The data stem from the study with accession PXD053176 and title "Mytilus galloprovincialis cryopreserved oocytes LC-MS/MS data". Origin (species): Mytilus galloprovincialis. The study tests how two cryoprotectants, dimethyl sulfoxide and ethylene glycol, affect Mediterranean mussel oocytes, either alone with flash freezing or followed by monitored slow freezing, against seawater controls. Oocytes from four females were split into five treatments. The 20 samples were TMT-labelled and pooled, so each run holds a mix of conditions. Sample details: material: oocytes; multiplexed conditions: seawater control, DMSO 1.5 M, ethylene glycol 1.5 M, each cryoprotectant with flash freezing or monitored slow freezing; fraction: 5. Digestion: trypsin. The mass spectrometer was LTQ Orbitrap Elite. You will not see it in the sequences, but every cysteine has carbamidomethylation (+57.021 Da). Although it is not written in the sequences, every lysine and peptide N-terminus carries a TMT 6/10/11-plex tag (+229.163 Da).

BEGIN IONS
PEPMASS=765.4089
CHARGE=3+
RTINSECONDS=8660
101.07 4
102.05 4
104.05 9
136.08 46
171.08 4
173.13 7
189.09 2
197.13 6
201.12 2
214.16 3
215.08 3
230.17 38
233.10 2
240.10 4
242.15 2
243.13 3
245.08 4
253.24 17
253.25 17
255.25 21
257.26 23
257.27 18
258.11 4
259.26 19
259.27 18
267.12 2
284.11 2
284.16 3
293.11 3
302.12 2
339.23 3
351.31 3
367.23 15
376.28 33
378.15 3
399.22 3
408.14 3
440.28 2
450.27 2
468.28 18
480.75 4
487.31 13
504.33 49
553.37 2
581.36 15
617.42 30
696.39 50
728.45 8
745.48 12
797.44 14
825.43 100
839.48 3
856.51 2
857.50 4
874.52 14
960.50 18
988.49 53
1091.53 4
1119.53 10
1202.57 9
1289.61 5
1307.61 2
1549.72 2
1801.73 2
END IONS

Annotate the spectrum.
- immonium Q, 101.07
- immonium E, 102.05
- immonium M, 104.05
- immonium Y, 136.08
- internal TS-H2O, 171.08
- internal SL-CO, 173.13
- internal TS, 189.09
- internal SL, 201.12
- internal QL-CO, 214.16
- internal MT-H2O, 215.08
- cleaved tag, 230.17
- internal MT, 233.10
- internal EQ-H2O, 240.10
- internal QL, 242.15
- internal LE, 243.13
- internal DE, 245.08
- internal EQ, 258.11
- internal EY, 293.11
- a1, 339.23
- b1, 367.23
- y1, 376.28
- internal DEY, 408.14
- a2, 440.28
- b2-H2O, 450.27
- b2, 468.28
- y2-NH3, 487.31
- y2, 504.33
- a3, 553.37
- b3, 581.36
- y3, 617.42
- b4, 696.39
- y4-NH3, 728.45
- y4, 745.48
- a5, 797.44
- b5, 825.43
- y5-H2O, 856.51
- y5-NH3, 857.50
- y5, 874.52
- a6, 960.50
- b6, 988.49
- a7, 1091.53
- b7, 1119.53
- b8-H2O, 1202.57
- b9-H2O, 1289.61
- b9, 1307.61

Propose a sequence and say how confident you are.
- HTIDEYMTSLEQLQK [99%]